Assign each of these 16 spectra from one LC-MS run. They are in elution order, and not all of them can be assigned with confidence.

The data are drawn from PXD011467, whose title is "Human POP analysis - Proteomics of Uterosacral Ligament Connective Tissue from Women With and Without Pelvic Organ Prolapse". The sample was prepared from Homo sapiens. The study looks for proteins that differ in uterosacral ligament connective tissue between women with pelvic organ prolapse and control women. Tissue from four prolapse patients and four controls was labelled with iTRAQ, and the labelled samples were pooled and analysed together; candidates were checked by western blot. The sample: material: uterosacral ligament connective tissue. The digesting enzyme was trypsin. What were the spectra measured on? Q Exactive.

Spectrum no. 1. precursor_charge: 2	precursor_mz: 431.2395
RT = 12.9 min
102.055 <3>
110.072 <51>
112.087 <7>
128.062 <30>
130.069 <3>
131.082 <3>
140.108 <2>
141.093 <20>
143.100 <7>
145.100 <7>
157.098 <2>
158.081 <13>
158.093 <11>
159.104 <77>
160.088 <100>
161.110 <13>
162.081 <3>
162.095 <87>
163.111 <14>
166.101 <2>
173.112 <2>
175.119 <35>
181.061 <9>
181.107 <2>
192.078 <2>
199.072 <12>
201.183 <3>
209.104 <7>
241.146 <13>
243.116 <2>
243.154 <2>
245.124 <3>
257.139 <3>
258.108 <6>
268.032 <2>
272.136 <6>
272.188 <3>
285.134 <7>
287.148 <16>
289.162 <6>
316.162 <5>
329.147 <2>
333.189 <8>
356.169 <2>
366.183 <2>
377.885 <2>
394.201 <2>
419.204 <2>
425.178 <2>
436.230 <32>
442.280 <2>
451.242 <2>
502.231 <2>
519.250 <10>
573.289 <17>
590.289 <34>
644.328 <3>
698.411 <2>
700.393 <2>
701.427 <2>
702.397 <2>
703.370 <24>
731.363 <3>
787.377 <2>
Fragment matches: none made
Call: no peptide assigned

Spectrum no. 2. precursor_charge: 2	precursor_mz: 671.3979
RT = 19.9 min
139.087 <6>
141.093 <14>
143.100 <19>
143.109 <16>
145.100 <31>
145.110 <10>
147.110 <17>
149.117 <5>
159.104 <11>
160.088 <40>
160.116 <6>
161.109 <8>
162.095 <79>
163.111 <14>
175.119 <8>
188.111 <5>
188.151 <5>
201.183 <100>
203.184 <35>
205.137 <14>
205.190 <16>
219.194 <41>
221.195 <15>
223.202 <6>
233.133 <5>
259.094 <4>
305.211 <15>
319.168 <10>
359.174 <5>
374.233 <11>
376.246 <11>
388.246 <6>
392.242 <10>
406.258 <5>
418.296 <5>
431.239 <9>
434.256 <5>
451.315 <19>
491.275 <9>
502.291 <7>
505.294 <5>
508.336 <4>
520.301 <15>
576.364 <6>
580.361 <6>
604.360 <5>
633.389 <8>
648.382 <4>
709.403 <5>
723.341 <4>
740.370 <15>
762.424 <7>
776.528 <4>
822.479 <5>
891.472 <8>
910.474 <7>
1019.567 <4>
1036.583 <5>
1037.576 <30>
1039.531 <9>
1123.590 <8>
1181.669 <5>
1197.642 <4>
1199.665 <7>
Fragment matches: y1 +K(itraq8) (451.32) | y2 +E (580.36) | y3 +E (709.40) | y4 +L (822.48) | b3 +(itraq8)-GSA (520.30) | b4 +L (633.39) | b5 +E (762.42) | b6 +E (891.47) | b3-H2O (502.29) | intact tag (305.21)
Call: (itraq8)-GSALEEK(itraq8)
Confidence: toss-up, 55%

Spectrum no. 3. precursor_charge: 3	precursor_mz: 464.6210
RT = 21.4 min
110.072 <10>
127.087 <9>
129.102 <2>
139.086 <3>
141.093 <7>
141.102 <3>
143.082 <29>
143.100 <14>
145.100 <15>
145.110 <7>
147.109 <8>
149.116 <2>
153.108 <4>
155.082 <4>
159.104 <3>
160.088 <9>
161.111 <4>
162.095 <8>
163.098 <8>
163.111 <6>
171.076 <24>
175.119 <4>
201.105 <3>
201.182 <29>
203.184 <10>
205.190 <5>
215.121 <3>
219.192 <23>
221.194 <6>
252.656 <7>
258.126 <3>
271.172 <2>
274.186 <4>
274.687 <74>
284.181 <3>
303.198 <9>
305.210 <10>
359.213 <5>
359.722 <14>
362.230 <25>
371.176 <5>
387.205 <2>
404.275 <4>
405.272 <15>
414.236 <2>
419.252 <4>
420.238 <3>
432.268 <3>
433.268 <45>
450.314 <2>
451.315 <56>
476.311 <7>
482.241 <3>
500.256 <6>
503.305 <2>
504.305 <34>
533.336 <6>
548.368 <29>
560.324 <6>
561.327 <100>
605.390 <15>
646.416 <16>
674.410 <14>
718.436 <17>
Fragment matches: y1 +K(itraq8) (451.32) | y2 +P (548.37) | y2^2+ (274.69) | y3 +G (605.39) | y3^2+ (303.20) | b1 +(itraq8)-G (362.23) | b2 +A (433.27) | a2 (405.27) | intact tag (305.21)
Call: (itraq8)-GAPGVTGPK(itraq8)
Confidence: long shot, 30%

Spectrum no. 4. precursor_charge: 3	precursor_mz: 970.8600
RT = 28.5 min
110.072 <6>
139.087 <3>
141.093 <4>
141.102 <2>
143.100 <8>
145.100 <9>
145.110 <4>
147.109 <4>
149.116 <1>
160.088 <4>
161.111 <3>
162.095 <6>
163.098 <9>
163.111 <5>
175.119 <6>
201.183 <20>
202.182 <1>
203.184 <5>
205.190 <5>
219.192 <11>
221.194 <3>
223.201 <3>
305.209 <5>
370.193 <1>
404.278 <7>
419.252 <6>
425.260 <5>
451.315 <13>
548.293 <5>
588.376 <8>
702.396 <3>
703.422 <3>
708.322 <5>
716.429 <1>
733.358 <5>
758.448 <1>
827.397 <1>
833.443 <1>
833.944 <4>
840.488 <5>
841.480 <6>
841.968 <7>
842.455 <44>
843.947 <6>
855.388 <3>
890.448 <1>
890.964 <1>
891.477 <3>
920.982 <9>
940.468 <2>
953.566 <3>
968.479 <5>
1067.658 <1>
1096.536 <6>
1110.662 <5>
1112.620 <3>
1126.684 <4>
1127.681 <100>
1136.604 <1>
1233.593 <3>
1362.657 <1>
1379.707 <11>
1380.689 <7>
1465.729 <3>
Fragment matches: none made
Call: no reliable match

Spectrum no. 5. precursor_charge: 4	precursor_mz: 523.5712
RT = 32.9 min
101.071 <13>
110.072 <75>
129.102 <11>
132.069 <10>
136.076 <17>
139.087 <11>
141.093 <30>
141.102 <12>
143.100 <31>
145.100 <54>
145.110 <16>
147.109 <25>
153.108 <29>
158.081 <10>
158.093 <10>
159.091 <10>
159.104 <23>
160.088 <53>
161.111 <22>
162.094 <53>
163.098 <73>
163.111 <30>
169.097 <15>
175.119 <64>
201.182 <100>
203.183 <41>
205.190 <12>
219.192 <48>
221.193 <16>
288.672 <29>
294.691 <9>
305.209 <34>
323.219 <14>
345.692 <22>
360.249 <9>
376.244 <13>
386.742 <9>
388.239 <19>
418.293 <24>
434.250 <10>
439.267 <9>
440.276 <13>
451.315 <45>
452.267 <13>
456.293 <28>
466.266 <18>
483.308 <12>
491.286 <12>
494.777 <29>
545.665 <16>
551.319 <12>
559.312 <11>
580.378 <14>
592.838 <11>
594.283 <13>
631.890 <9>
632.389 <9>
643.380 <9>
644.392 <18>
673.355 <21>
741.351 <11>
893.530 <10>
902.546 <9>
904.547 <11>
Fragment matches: none made
Call: none found

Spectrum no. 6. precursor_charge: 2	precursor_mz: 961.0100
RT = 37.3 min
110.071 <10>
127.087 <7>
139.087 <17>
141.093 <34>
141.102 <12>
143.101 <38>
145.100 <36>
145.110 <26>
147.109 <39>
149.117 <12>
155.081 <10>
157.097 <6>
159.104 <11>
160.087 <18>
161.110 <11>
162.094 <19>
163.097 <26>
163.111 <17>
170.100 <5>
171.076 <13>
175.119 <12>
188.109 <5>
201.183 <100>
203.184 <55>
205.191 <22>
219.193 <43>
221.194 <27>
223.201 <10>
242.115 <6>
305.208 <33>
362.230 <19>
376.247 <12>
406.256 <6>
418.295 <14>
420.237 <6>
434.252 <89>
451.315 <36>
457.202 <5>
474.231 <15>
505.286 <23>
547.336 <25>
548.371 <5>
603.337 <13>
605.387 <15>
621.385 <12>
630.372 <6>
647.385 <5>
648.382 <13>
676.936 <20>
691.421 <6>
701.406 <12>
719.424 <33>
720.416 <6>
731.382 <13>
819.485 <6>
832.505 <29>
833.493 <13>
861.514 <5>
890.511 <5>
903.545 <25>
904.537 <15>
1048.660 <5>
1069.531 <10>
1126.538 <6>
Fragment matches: y1 +K(itraq8) (451.32) | y2 +P (548.37) | y3 +G (605.39) | y4 +D (720.42) | y5 +L (833.49) | b1 +(itraq8)-E (434.25) | b2 +A (505.29) | b4 +PE (731.38) | a1 (406.26) | intact tag (305.21)
Call: (itraq8)-EAPEPMELDGPK(itraq8)
Confidence: very likely, 95%
Chemical formula: C70[13C]14H137N19[15N]2O27S | Protein: Signal transducer and activator of transcription 1-alpha/beta (STAT1, P42224)

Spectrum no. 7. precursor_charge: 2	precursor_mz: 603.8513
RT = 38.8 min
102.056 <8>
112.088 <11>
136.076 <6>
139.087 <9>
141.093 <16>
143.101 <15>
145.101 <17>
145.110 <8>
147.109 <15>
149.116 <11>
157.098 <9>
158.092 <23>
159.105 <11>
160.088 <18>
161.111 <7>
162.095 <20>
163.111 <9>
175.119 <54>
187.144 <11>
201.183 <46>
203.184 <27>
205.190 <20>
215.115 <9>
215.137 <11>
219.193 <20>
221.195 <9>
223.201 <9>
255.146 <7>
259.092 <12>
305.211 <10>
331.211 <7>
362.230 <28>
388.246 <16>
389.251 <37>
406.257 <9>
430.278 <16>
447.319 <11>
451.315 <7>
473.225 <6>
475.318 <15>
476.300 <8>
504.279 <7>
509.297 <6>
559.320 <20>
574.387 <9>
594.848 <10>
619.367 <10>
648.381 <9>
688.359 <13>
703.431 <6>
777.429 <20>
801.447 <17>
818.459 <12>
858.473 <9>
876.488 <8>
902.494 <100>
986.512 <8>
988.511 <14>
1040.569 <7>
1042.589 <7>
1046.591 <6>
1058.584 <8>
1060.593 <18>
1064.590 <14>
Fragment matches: y1 +R (175.12) | y3 +VG (331.21) | y4 +V (430.28) | y5 +E (559.32) | y6 +E (688.36) | y7 +I (801.45) | b1 +(itraq8)-T (406.26) | b3 +IE (648.38) | b4 +E (777.43) | b5 +V (876.49) | y1-NH3 (158.09) | y2-NH3 (215.12) | b5-H2O (858.47) | prec-H2O^2+ (594.85) | E immonium (102.06) | R-NH3 immonium (112.09) | intact tag (305.21)
Call: (itraq8)-TIEEVVGR
Confidence: very likely, 85%
Chemical formula: C45[13C]7H91N14[15N]O17 | Protein: Aldehyde dehydrogenase, mitochondrial (ALDH2, P05091)

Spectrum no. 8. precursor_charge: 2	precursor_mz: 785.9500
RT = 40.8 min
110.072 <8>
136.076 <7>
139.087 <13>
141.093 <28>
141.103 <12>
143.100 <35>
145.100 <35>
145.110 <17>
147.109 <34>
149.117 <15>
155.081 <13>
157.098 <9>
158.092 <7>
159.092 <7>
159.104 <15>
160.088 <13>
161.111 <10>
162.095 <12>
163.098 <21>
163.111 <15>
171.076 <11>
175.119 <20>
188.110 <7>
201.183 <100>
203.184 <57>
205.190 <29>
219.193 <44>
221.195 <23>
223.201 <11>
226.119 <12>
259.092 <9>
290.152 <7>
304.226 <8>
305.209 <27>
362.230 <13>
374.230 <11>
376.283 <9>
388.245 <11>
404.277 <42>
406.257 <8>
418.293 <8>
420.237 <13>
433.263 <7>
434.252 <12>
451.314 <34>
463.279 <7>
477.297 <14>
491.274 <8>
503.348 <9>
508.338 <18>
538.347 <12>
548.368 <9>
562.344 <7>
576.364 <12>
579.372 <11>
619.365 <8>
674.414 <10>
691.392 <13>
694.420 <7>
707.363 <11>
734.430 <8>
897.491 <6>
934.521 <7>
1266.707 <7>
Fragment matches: y1 +K(itraq8) (451.31) | y2 +S (538.35) | y5 +PFD (897.49) | b1 +(itraq8)-V (404.28) | b2 +V (503.35) | b4 +GN (674.41) | a1 (376.28) | intact tag (305.21)
Call: (itraq8)-VVGNPFDSK(itraq8)
Confidence: likely, 70%

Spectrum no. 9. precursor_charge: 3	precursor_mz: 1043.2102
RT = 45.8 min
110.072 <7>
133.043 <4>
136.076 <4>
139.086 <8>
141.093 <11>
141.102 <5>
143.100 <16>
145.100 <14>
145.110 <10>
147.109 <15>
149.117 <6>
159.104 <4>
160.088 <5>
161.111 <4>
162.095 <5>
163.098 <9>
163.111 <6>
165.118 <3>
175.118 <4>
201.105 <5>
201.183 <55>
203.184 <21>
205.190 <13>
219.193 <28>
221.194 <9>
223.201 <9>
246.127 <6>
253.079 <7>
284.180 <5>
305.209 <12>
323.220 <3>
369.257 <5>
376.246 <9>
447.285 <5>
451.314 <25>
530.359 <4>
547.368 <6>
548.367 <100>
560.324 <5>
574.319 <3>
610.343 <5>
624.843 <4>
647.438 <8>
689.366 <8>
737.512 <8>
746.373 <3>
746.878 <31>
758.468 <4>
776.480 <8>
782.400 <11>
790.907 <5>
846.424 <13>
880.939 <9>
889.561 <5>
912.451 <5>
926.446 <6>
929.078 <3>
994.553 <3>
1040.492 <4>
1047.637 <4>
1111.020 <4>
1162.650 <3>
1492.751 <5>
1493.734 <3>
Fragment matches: none made
Call: unassigned

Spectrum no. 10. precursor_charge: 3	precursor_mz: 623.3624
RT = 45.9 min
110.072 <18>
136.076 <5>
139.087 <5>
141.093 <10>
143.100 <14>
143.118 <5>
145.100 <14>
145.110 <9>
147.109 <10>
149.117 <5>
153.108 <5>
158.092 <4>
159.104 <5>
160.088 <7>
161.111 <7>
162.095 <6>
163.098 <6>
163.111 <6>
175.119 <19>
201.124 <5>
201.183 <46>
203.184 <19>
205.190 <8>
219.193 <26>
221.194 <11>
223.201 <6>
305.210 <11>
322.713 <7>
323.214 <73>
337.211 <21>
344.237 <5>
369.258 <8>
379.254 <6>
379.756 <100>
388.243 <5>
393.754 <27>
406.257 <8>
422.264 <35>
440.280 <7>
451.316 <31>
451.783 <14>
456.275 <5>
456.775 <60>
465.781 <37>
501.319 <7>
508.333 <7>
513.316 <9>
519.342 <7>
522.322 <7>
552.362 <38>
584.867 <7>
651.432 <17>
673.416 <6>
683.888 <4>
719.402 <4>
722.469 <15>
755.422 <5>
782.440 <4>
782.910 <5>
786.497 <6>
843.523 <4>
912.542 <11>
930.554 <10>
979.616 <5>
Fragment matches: none made
Call: no confident match

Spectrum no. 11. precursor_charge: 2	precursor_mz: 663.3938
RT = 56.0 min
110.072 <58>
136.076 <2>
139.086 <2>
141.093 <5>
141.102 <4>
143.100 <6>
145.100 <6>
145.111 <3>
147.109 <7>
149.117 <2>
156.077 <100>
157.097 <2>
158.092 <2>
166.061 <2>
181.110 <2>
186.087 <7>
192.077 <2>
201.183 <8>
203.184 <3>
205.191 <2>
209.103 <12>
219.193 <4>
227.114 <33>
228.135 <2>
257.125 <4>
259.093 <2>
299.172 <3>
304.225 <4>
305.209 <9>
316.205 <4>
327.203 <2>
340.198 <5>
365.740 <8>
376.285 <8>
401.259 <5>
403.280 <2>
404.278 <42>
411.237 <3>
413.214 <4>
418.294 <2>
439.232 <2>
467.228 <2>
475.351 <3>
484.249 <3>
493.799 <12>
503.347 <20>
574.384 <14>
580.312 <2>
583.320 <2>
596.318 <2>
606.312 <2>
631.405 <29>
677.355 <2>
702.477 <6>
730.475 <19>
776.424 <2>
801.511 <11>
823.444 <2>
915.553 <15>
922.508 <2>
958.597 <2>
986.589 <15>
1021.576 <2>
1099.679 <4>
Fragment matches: none made
Call: none found

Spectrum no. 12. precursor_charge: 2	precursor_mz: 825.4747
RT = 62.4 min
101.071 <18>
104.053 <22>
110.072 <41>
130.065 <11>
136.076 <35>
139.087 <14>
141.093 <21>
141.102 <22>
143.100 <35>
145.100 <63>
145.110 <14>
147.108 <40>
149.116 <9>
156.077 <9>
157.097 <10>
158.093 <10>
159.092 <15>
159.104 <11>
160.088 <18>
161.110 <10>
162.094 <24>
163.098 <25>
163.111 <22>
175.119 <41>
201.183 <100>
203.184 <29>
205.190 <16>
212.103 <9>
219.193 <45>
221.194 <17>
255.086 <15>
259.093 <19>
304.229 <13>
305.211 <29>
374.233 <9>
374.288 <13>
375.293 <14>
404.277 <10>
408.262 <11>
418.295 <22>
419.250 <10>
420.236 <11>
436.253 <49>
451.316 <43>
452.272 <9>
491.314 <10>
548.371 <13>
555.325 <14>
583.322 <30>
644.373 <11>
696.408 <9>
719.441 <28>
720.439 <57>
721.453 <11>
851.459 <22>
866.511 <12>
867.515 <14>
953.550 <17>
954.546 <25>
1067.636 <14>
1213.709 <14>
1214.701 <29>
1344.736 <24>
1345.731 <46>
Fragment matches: none made
Call: unknown

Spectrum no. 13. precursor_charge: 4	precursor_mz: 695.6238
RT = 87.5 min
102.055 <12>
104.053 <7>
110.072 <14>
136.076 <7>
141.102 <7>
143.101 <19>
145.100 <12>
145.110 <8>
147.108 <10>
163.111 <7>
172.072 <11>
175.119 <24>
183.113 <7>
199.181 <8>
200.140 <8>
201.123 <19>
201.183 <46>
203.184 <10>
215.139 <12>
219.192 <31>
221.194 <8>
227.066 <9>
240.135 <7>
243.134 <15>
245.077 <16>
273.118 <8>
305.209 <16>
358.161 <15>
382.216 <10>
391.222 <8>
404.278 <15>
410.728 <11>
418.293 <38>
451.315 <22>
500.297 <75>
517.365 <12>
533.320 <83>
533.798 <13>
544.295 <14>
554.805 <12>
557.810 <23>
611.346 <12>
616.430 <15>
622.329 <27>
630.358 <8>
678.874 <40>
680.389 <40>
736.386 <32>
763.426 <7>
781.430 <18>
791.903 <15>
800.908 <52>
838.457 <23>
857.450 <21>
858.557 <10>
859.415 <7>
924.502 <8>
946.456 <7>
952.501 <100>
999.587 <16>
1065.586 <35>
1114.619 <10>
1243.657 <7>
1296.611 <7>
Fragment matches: none made
Call: no reliable match

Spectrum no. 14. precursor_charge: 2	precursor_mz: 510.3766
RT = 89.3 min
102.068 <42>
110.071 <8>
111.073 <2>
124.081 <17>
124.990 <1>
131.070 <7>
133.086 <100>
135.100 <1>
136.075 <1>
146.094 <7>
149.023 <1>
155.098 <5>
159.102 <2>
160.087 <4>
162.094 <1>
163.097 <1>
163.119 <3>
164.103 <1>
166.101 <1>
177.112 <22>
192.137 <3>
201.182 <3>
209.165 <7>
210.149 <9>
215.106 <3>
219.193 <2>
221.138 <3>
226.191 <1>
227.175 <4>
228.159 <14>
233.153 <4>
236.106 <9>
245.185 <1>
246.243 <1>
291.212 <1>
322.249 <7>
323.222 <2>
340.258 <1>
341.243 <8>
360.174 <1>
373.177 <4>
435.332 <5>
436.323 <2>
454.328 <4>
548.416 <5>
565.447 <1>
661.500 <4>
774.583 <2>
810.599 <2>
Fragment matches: none made
Call: unknown

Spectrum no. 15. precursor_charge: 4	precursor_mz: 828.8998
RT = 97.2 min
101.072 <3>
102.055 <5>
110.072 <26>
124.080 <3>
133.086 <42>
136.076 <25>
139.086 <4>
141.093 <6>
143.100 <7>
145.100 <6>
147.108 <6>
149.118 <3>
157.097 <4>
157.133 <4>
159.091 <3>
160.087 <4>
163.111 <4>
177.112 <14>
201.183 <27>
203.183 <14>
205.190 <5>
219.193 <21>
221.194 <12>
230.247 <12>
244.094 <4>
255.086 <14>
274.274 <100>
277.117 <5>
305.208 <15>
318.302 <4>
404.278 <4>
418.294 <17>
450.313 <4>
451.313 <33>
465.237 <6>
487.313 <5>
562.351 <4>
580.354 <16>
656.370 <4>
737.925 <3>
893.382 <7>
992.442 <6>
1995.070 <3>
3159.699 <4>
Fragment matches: none made
Call: unidentified

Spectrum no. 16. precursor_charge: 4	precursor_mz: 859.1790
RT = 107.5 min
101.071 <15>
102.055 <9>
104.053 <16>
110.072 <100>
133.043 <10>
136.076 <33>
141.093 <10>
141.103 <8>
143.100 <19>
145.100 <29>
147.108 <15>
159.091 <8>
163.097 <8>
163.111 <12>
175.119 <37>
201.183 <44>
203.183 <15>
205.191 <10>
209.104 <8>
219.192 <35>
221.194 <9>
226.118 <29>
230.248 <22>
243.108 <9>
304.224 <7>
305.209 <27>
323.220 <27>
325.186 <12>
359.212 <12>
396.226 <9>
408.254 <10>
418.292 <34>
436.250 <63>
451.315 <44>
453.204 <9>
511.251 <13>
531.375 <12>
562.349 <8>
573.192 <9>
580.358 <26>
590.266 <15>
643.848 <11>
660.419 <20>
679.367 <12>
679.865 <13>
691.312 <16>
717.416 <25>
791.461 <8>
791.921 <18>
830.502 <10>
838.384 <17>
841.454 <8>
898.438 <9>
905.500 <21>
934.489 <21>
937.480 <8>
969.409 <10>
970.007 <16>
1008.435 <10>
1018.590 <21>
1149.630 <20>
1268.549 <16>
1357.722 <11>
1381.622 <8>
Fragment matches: none made
Call: not identified